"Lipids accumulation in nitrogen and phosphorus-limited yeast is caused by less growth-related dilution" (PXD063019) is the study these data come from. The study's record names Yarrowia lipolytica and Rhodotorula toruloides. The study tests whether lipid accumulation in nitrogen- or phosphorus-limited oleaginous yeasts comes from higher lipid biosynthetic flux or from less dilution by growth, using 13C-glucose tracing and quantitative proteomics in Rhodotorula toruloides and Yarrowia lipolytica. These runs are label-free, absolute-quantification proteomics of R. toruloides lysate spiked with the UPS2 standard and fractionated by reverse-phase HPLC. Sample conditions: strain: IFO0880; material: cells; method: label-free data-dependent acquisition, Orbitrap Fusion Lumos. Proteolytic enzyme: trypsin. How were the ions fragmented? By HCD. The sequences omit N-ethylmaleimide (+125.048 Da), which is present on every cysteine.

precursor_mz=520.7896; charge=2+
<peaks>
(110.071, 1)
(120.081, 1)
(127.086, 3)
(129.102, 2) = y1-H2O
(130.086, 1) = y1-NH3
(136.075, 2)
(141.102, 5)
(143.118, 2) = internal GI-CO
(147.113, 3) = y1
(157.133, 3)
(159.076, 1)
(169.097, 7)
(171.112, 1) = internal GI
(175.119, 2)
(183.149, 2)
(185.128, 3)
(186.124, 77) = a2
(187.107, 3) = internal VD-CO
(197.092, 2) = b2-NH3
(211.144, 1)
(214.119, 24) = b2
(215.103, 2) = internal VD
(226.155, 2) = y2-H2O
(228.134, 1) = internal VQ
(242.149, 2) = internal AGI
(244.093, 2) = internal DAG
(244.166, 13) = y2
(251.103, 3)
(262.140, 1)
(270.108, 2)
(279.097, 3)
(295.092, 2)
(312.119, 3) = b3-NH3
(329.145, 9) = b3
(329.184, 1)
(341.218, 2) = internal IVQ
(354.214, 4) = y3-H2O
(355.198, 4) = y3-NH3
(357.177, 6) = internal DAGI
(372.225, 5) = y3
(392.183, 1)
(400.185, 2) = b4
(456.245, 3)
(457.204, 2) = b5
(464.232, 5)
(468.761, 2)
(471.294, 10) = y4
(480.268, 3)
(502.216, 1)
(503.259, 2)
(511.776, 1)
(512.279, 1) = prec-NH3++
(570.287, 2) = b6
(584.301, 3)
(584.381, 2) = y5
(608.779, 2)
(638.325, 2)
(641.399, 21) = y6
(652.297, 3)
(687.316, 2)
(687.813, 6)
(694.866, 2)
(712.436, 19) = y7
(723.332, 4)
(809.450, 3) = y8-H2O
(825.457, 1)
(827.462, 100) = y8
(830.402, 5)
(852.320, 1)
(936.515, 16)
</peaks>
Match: NVDAGIVQPK [secure]
Mods: none | Formula: C45H77N13O15 | Theoretical neutral mass: 1039.5662 Da | Error: -1.5 ppm | Explained intensity: 76% | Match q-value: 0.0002 | Observed mass: 1039.565 Da